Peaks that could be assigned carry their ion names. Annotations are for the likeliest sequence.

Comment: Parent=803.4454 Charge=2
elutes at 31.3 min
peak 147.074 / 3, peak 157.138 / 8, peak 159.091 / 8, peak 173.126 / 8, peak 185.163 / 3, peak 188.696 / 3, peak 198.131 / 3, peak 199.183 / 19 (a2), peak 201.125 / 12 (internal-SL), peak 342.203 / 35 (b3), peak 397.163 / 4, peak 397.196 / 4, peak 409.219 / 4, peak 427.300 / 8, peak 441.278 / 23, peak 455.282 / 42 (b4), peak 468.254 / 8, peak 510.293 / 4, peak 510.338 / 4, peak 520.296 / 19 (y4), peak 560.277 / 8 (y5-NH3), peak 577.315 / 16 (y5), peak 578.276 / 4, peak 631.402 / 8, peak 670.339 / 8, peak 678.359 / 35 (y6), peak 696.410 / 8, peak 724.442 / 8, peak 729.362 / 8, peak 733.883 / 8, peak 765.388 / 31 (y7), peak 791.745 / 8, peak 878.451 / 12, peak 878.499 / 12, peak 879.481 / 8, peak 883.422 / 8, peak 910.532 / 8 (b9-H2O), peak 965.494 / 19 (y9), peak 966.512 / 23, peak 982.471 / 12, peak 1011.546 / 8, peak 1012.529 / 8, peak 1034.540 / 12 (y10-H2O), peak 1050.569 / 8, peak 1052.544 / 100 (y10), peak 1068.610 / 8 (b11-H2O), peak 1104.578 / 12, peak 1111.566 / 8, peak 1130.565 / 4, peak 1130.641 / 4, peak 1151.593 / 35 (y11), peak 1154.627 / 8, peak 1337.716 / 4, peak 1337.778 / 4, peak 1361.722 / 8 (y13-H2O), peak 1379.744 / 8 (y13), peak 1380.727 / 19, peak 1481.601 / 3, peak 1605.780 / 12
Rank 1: IIDLVSSLSTGPTFR
Estimated probability: 99%
Mods: none
Chemical formula: C72H120N18O23
Calculated monoisotopic mass: 1604.8774 Da
Bond coverage: 9 of 14

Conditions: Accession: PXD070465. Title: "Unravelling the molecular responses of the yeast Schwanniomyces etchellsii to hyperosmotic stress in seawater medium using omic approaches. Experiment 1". Sample conditions: organism: Schwanniomyces etchellsii; strain: CECT 11406; material: yeast cells. Proteolysis was carried out with trypsin. Spectra from TripleTOF 6600+.